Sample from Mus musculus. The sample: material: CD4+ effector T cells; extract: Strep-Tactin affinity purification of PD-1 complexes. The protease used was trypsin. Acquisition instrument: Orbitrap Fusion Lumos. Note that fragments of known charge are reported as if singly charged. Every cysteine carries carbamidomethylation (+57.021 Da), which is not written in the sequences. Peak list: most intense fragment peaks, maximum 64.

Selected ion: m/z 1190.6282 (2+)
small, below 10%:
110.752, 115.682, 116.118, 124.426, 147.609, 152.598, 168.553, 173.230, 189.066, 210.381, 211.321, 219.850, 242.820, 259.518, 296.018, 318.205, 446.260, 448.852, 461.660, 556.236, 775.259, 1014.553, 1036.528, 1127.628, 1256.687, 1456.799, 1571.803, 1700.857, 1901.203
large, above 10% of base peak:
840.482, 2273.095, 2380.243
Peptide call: TPSPLALEDTVELSSPPLSPTTK [highly likely, 90%]
Modified residues: none | Elemental formula: C105H174N24O38 | Theoretical neutral mass: 2379.2421 Da | Matched intensity: 65% | Backbone bonds with an ion: 8 of 22 | Protein: Lymphocyte-specific protein 1 (Lsp1, P19973) | Measured neutral mass: 2379.242 Da | Order taken from the database: T1-L7, T10-V11, P16-S19, P20-K23
Labelled peaks: {"y4": 446.260, "y8": 840.482, "y10": 1014.553, "y11": 1127.628, "y12": 1256.687, "y14": 1456.799, "y15": 1571.803, "y16": 1700.857, "precursor": 2380.243}